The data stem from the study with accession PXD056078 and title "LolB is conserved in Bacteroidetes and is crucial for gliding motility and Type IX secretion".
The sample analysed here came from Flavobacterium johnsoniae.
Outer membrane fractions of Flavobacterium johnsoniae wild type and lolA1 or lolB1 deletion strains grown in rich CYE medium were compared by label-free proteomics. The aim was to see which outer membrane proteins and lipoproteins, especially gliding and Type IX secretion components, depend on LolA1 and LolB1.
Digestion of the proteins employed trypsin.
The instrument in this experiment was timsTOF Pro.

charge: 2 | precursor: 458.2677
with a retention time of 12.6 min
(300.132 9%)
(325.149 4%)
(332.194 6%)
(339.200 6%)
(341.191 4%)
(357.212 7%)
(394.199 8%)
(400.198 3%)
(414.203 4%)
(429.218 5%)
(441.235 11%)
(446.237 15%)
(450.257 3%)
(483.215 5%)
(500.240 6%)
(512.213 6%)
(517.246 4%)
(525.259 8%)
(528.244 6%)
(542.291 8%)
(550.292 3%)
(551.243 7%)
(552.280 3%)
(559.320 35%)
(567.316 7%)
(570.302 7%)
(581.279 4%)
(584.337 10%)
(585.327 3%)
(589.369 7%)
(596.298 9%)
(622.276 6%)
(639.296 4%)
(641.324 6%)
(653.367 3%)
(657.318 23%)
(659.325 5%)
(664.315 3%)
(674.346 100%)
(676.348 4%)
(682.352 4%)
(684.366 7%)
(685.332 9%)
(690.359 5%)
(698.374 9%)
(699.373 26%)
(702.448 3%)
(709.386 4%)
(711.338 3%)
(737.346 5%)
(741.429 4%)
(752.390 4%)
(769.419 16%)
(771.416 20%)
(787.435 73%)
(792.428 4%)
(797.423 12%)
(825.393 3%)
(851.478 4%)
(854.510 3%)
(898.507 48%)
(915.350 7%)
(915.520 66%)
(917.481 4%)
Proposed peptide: KLDLNNAK 0.99
PTMs: none
Precursor error: +2.5 ppm
Matched intensity: 55%
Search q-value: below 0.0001
Observed mass: 914.521 Da
Fragment ions:
mz,ion
300.132,int(NNA)
332.194,y3
339.200,b3-18
357.212,b3
446.237,y4
542.291,y5-17
559.320,y5
567.316,b5-17
584.337,b5
657.318,y6-17
674.346,y6
698.374,b6
741.429,a7
752.390,b7-17
769.419,b7
787.435,y7
915.520,prec